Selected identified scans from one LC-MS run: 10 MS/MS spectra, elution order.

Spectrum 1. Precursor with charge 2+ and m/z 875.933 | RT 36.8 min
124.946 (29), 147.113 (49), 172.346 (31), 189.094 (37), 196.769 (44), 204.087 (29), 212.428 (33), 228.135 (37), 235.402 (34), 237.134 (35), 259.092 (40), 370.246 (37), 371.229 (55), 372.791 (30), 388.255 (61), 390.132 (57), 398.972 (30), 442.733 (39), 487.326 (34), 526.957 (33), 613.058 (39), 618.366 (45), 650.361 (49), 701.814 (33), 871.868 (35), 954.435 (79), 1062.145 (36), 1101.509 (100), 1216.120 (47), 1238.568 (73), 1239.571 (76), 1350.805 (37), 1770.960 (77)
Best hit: LGGSVVHFSESTSSTQK, probability 0.90
Elemental formula: C74H119N21O28
Explained intensity: 33%
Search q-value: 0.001
Source protein: Multifunctional protein CAD (cad, A0A8C4HKD8)
Organism: Dicentrarchus labrax
Precursor neutral mass: 1749.851 Da
Peak annotations: y(1) = 147.11, b(3) = 228.14, b(9)(2+) = 442.73, b(7) = 650.36, y(9) = 954.44, y(10) = 1101.51, y(11) = 1238.57, y(11) iso1 = 1239.57

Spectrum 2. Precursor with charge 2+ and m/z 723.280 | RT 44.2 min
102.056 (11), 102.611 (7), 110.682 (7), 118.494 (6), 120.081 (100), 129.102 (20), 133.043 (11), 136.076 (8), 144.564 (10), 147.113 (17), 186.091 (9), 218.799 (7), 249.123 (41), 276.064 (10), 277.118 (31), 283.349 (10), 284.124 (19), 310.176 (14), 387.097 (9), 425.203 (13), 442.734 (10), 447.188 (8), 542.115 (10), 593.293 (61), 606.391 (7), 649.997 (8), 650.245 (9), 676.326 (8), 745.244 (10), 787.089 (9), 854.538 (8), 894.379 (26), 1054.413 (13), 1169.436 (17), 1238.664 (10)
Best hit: FEDC[Carbamidomethyl]GEDPADYK, probability 0.99
Elemental formula: C61H84N14O25S
Explained intensity: 73%
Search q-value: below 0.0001
Source protein: Sodium/potassium-transporting ATPase subunit beta (atp1b1b, A0A8C4GJA0)
Organism: Dicentrarchus labrax
Precursor neutral mass: 1444.545 Da
Peak annotations: imm. E = 102.06, imm. F = 120.08, y(1)-18 = 129.10, imm. C(cam) = 133.04, imm. Y = 136.08, y(1) = 147.11, a(2) = 249.12, int(DC[Carbamidomethyl]) = 276.06, b(2) = 277.12, int(DPA) = 284.12, y(2) = 310.18, y(3) = 425.20, int(PADY) = 447.19, y(5) = 593.29, y(8) = 894.38, y(9) = 1054.41, y(10) = 1169.44

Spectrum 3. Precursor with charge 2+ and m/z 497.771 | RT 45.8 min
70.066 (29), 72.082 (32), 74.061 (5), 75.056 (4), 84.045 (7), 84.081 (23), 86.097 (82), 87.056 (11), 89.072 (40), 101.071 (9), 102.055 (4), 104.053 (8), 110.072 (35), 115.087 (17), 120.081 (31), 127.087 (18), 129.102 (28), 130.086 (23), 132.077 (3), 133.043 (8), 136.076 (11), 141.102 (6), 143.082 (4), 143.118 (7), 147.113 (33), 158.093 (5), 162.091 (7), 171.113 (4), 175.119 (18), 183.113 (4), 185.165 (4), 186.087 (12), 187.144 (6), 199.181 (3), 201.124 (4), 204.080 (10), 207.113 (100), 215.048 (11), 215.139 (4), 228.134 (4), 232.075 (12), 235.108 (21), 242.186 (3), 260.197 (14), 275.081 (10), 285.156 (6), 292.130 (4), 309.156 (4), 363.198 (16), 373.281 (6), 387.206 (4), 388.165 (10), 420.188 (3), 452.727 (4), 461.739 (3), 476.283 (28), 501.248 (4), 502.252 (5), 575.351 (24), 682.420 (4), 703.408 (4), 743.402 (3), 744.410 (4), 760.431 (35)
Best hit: SFGQVISTR, probability 0.99
Elemental formula: C43H71N13O14
Explained intensity: 51%
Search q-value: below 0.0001
Source protein: RNA binding motif, single stranded interacting protein 2a (LOC127371440, A0A8C4ERT1)
Organism: Dicentrarchus labrax
Precursor neutral mass: 993.527 Da
Peak annotations: imm. V = 72.08, imm. T = 74.06, imm. Q-17 = 84.05, imm. L/I = 86.10, imm. Q = 101.07, imm. F = 120.08, y(1)-17 = 158.09, y(1) = 175.12, int(IS-18) = 183.11, int(GQ) = 186.09, int(IS) = 201.12, a(2) = 207.11, int(QV) = 228.13, b(2) = 235.11, int(GQV) = 285.16, b(3) = 292.13, y(3) = 363.20, b(4) = 420.19, y(4) = 476.28, b(5)-18 = 501.25, y(5) = 575.35, y(6) = 703.41, y(7)-17 = 743.40, y(7) = 760.43

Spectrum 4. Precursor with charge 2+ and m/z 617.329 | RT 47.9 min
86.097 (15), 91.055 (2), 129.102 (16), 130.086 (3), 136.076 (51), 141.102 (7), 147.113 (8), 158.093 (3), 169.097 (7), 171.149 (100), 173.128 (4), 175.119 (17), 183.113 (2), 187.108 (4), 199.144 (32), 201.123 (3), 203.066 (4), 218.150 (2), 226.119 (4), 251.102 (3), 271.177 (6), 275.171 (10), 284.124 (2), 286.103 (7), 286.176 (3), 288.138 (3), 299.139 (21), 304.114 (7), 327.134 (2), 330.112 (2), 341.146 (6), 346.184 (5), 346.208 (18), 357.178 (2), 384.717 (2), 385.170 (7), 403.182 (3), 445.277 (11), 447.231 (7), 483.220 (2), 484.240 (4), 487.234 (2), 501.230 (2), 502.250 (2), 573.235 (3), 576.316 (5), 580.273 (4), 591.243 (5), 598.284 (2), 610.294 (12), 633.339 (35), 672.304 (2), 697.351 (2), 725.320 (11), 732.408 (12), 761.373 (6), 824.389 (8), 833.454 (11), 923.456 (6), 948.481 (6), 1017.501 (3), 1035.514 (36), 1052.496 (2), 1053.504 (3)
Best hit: VVSDTVGMVAGAK, probability 0.99
Elemental formula: C52H92N14O18S
Explained intensity: 60%
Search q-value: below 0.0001
Source protein: Perilipin (plin3, A0A8P4KHG9)
Organism: Dicentrarchus labrax
Precursor neutral mass: 1232.643 Da
Peak annotations: y(1)-18 = 129.10, y(1)-17 = 130.09, y(1) = 147.11, int(VS-18) = 169.10, a(2) = 171.15, int(VS) = 187.11, b(2) = 199.14, y(2)-17 = 201.12, int(SD) = 203.07, y(2) = 218.15, y(3) = 275.17, int(SDT-18) = 286.10, b(3) = 286.18, int(VGM) = 288.14, int(SDT) = 304.11, y(4) = 346.21, int(VSDT) = 403.18, y(5) = 445.28, b(5)-18 = 484.24, b(5) = 502.25, y(6) = 576.32, y(7) = 633.34, y(8) = 732.41, y(9) = 833.45, y(10) = 948.48, y(11)-18 = 1017.50, y(11) = 1035.51

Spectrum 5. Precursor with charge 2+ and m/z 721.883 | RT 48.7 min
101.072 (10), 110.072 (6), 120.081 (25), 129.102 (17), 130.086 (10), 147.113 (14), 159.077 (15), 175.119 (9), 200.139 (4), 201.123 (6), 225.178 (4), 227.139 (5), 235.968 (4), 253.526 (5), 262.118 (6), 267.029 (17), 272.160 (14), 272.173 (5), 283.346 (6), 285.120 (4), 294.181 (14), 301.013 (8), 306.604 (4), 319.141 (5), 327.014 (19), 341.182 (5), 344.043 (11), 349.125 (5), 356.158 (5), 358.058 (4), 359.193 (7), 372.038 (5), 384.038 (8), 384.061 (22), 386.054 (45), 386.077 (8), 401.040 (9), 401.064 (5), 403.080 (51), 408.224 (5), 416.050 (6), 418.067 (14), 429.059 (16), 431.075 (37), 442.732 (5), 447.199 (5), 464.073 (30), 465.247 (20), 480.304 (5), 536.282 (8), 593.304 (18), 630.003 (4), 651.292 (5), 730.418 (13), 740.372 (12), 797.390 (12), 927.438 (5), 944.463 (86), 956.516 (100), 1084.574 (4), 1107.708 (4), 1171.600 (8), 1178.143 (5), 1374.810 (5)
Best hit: SALSQPEGSVQAIR, probability 0.90
Elemental formula: C60H103N19O22
Explained intensity: 22%
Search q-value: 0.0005
Source protein: Aminoacyl-transfer RNA synthetases class-II family profile domain-containing protein (dars2, A0A8C4GG52)
Organism: Dicentrarchus labrax
Precursor neutral mass: 1441.751 Da
Peak annotations: imm. Q = 101.07, b(2) = 159.08, y(1) = 175.12, b(3) = 272.16, b(4)-18 = 341.18, b(4) = 359.19, y(7) = 730.42, y(9) = 956.52, y(10) = 1084.57, y(11) = 1171.60

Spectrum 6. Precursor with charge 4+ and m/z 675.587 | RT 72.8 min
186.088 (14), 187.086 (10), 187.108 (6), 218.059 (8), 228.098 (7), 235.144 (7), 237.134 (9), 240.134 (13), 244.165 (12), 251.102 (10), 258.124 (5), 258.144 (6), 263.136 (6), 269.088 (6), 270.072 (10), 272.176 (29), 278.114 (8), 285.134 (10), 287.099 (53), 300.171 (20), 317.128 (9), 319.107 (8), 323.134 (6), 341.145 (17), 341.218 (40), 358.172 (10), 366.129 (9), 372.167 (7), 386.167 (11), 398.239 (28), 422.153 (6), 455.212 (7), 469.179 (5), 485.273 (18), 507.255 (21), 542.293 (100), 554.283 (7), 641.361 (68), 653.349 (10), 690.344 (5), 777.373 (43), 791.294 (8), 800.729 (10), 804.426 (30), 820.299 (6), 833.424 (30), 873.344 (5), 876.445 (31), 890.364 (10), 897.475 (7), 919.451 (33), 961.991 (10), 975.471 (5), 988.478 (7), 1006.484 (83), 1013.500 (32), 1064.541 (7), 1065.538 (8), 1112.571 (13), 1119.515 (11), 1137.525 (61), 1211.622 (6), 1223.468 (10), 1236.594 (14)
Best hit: IWANYEEKPVEEVVHVSEEKER, probability 0.90
Elemental formula: C120H183N31O40
Explained intensity: 26%
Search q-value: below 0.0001
Source protein: Staphylococcal nuclease domain-containing protein (snd1, A0A8C4P0P1)
Organism: Dicentrarchus labrax
Precursor neutral mass: 2698.319 Da
Peak annotations: a(2) = 272.18, b(2) = 300.17, int(WAN) = 372.17, int(YEE) = 422.15, int(PVEE) = 455.21, y(8)(2+) = 507.26, int(PVEEV) = 554.28, int(PVEEVV) = 653.35, y(5) = 690.34, y(6) = 777.37, y(20)(3+) = 800.73, y(14)(2+) = 833.42, y(7) = 876.45, y(15)(2+) = 897.48, b(16)(2+) = 961.99, y(8) = 1013.50, y(9) = 1112.57

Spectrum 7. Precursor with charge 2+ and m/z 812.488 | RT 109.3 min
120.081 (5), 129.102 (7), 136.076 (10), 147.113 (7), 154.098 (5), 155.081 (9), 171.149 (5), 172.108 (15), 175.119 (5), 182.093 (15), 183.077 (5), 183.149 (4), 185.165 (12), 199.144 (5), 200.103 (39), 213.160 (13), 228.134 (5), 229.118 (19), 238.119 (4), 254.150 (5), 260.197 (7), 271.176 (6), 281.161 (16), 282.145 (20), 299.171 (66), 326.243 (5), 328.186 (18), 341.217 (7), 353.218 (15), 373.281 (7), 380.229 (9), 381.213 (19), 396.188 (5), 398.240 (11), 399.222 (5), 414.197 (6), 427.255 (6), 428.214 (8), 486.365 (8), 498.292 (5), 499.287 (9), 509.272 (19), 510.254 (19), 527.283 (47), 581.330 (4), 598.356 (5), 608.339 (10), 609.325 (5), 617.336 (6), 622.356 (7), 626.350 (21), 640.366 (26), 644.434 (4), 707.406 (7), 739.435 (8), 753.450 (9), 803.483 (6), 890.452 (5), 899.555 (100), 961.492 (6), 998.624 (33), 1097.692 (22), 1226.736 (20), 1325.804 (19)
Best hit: QAVVEVVPSASALIIK, probability 0.99
Elemental formula: C74H130N18O22
Explained intensity: 78%
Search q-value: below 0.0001
Source protein: Large ribosomal subunit protein uL11 (rpl12, A0A8C4I484)
Organism: Dicentrarchus labrax
Precursor neutral mass: 1622.961 Da
Peak annotations: y(1)-18 = 129.10, y(1) = 147.11, int(VV-28) = 171.15, a(2) = 172.11, b(2)-18 = 182.09, b(2)-17 = 183.08, int(VV) = 199.14, b(2) = 200.10, int(VE) = 229.12, y(2) = 260.20, a(3) = 271.18, b(3)-18 = 281.16, b(3)-17 = 282.15, b(3) = 299.17, int(VVE) = 328.19, y(3) = 373.28, b(4)-18 = 380.23, b(4)-17 = 381.21, b(4) = 398.24, int(AVVE) = 399.22, int(PSASA) = 414.20, int(VVEV) = 427.26, y(4) = 486.37, a(5) = 499.29, b(5)-18 = 509.27, b(5)-17 = 510.25, b(5) = 527.28, a(6) = 598.36, b(6)-18 = 608.34, b(6)-17 = 609.33, b(6) = 626.35, y(6) = 644.43, b(7)-18 = 707.41, precursor-18(2+) = 803.48, y(9) = 899.56, y(10) = 998.62, y(11) = 1097.69, y(12) = 1226.74, y(13) = 1325.80

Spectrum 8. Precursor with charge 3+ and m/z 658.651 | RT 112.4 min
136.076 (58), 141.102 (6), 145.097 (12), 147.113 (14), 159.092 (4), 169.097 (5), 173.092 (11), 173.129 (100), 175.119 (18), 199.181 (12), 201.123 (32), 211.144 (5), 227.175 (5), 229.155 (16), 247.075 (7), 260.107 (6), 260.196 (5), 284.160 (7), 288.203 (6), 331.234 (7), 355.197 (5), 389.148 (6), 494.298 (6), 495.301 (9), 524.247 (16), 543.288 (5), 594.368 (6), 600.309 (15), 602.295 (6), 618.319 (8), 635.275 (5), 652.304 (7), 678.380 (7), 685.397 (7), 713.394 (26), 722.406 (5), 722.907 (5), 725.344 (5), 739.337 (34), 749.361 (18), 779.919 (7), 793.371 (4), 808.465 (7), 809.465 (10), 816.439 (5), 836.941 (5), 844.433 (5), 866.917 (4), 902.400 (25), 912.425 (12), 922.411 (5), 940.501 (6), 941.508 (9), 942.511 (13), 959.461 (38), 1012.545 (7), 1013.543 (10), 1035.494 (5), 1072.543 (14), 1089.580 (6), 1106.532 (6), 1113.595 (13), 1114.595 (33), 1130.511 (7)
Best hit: RSGLEGLMDLYSQGYER, probability 0.99
Elemental formula: C84H132N24O29S
Explained intensity: 36%
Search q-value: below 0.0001
Source protein: Protein phosphatase 6 regulatory subunit 2 (ppp6r2a, A0A8P4KSE6)
Organism: Dicentrarchus labrax
Precursor neutral mass: 1972.931 Da
Peak annotations: imm. Y = 136.08, y(1) = 175.12, y(4) = 524.25, b(5) = 543.29, b(6) = 600.31, y(5)-17 = 635.28, y(5) = 652.30, a(7) = 685.40, b(7) = 713.39, y(6) = 739.34, a(8) = 816.44, b(8) = 844.43, y(7) = 902.40, b(9) = 959.46, b(10) = 1072.54, y(9) = 1130.51

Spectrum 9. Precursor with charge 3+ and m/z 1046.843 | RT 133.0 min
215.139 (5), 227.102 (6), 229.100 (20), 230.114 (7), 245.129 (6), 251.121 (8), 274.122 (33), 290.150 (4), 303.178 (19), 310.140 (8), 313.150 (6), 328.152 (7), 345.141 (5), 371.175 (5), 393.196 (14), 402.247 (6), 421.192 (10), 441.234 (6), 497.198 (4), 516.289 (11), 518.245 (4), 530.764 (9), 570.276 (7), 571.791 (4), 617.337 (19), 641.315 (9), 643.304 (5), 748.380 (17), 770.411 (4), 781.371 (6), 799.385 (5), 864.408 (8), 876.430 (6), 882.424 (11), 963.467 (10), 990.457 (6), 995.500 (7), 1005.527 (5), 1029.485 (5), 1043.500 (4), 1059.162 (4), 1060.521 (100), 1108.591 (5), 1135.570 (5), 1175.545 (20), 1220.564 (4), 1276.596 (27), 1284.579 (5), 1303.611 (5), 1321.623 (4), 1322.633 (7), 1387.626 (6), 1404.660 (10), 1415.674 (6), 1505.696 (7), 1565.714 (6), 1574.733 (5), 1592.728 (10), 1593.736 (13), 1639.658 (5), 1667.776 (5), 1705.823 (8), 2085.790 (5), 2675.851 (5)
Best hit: AAMFPETLEAGTTILSTQTDPSQMTNVQR, probability 0.99
Elemental formula: C132H216N36O48S2
Explained intensity: 72%
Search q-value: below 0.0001
Source protein: Junction plakoglobin a (jupa, A0A8C4IMN9)
Organism: Dicentrarchus labrax
Precursor neutral mass: 3137.507 Da
Peak annotations: int(TL) = 215.14, int(PE) = 227.10, int(TQ) = 230.11, int(FP) = 245.13, b(3) = 274.12, y(2) = 303.18, int(PET-18) = 310.14, int(PSQ) = 313.15, int(PET) = 328.15, int(QTD) = 345.14, a(4) = 393.20, y(3) = 402.25, b(4) = 421.19, int(PETL) = 441.23, y(4) = 516.29, b(5) = 518.25, y(9)(2+) = 530.76, int(PETLE) = 570.28, y(5) = 617.34, int(PETLEA) = 641.32, y(6) = 748.38, y(7) = 876.43, y(8) = 963.47, b(9) = 990.46, y(9) = 1060.52, y(10) = 1175.55, y(11) = 1276.60, y(12)-17 = 1387.63, y(12) = 1404.66, y(13) = 1505.70, y(14)-18 = 1574.73, y(14) = 1592.73, y(14) iso1 = 1593.74, y(15) = 1705.82

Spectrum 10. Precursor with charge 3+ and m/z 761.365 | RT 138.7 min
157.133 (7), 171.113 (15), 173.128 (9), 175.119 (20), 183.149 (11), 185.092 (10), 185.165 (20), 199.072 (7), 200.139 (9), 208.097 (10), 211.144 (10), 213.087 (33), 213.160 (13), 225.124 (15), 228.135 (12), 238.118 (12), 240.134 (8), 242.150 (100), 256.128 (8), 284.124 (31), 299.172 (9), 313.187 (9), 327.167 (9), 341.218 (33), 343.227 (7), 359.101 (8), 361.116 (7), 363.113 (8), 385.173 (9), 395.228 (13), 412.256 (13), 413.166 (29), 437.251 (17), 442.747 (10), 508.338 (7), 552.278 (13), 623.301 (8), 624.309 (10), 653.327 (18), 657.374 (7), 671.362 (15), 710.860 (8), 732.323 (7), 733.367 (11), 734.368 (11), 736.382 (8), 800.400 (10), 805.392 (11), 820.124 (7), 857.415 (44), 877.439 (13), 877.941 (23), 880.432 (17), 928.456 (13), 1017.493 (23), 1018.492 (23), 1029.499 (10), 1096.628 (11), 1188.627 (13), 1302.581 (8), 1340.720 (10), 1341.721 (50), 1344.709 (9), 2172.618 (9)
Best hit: VLGPYTFSIC[Carbamidomethyl]DTAGFTDYVR, probability 0.90
Elemental formula: C104H152N24O32S
Explained intensity: 19%
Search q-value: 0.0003
Precursor neutral mass: 2281.073 Da
Peak annotations: y(1) = 175.12, a(2) = 185.17, b(2) = 213.16, y(5)(2+) = 327.17, y(3) = 437.25, y(4) = 552.28, y(5) = 653.33, y(6) = 800.40, y(7) = 857.42, y(8) = 928.46, y(9) = 1029.50

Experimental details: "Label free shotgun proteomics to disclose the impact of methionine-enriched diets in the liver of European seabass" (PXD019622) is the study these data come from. Species sampled: Dicentrarchus labrax. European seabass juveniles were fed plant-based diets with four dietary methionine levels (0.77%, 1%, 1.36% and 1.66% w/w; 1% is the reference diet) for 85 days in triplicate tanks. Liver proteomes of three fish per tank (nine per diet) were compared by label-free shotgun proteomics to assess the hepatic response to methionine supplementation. Conditions of this sample: material: liver; time: 85 days of feeding. The peptides come from proteins digested with trypsin. Which instrument? Q Exactive.